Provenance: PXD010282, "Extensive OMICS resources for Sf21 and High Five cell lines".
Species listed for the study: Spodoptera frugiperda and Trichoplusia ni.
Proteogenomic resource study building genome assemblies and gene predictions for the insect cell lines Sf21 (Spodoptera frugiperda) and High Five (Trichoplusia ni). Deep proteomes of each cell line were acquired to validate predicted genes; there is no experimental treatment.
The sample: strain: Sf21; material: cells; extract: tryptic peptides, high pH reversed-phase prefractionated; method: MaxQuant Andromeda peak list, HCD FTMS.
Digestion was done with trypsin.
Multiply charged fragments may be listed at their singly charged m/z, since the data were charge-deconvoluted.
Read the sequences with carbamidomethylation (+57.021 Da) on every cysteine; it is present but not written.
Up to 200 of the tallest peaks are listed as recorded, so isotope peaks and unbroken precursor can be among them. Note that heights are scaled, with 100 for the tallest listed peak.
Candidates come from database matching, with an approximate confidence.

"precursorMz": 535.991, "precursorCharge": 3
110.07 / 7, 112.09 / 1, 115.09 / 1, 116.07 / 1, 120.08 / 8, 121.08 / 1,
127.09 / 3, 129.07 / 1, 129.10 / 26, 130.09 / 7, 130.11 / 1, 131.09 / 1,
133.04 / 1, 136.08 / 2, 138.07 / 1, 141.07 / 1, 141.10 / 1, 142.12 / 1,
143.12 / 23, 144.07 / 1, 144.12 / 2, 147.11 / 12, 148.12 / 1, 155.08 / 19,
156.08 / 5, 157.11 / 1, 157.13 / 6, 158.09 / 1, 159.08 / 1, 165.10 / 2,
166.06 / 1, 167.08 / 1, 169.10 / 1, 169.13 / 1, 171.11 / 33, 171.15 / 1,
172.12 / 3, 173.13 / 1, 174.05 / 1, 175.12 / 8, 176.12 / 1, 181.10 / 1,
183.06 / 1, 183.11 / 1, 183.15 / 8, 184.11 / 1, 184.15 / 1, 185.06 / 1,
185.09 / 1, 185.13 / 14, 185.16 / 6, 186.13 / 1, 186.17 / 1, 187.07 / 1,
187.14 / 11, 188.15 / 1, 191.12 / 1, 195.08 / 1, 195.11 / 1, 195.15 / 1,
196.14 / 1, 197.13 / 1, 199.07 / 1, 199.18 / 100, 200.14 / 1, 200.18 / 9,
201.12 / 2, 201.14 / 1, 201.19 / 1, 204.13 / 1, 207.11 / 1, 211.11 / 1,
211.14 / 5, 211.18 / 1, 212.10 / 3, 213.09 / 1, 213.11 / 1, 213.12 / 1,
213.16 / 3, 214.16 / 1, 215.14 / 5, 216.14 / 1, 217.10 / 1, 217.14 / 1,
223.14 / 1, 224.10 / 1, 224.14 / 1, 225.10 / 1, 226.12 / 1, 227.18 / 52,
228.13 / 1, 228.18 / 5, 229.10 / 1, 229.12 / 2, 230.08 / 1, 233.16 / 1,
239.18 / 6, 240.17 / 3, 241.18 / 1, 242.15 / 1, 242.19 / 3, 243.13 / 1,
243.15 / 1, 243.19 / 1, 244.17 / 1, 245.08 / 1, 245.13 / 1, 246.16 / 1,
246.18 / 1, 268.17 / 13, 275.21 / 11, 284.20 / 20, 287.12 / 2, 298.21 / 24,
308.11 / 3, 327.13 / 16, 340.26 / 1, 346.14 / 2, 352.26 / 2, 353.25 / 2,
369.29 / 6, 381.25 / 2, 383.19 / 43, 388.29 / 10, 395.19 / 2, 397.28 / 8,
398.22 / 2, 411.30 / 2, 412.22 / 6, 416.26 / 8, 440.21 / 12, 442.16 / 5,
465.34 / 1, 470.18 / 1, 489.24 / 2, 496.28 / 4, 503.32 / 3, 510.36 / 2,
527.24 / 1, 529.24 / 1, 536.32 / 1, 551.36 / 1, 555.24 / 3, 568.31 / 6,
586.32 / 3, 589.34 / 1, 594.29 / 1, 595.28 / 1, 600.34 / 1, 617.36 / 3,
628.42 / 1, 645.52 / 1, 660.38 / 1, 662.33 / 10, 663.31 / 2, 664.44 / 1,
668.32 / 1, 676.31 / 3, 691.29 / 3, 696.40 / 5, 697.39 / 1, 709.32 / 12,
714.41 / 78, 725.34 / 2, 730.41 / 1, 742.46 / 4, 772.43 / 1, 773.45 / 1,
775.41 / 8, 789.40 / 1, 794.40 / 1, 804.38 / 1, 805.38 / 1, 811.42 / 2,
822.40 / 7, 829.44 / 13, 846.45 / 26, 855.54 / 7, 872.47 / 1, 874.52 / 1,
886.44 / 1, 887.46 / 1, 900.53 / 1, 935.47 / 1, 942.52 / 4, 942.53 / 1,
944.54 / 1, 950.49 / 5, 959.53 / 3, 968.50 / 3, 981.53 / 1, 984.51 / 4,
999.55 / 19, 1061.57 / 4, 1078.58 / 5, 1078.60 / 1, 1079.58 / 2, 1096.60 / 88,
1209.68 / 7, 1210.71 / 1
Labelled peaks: 147.11 = y1 | 275.21 = y2 | 388.29 = y3 | 503.32 = y4 | 617.36 = y5 | 714.41 = y6 | 829.44 = y7 | 942.52 = y8 | 999.55 = y9 | 1096.60 = y10 | 1209.68 = y11 | 227.18 = b2 | 298.21 = b3 | 397.28 = b4 | 510.36 = b5 | 664.44 = b7 | 129.10 = y1-H2O | 130.09 = y1-NH3 | 186.13 = y3-NH3 2+ | 600.34 = y5-NH3 | 696.40 = y6-H2O | 697.39 = y6-NH3 | 811.42 = y7-H2O | 981.53 = y9-H2O | 1078.58 = y10-H2O | 199.18 = a2 | 369.29 = a4 | 127.09 = int. PG-CO | 143.12 = int. AV-CO | 155.08 = int. PG | 157.13 = int. LA-CO | 171.11 = int. AV | 183.15 = int. LP-CO | 184.11 = int. PN-CO | 185.09 = int. DP-CO | 185.13 = int. LA | 185.16 = int. VL-CO | 201.12 = int. LD-CO | 211.14 = int. LP | 212.10 = int. PN | 213.09 = int. DP | 213.16 = int. VL | 229.12 = int. LD | 230.08 = int. ND | 242.19 = int. IK | 268.17 = int. LPG | 284.20 = int. LAV | 327.13 = int. DPN | 381.25 = int. AVLP | 383.19 = int. PGLD | 440.21 = int. LDPN | 442.16 = int. DPND | 568.31 = int. PNDIK | 594.29 = int. PGLDPN | 130.11 = y1-H2O isotope | 131.09 = y1-NH3 isotope | 144.12 = int. AV-CO isotope | 148.12 = y1 isotope | 172.12 = int. AV isotope | 184.15 = int. LP-CO isotope | 186.17 = int. VL-CO isotope | 200.18 = a2 isotope | 201.19 = a2 2nd isotope | 213.11 = int. PN isotope | 228.18 = b2 isotope | 243.19 = int. IK isotope | 1079.58 = y10-H2O isotope
Candidate: LLAVLPGLDPNDIKK
Probability correct: 0.99
Modified residues: none
Formula: C74H128N18O21
Calculated mass: 1604.9501 Da
Backbone bonds with an ion: 13 of 14
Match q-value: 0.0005
Neutral mass: 1604.951 Da
Cleavage: one end was not made by the enzyme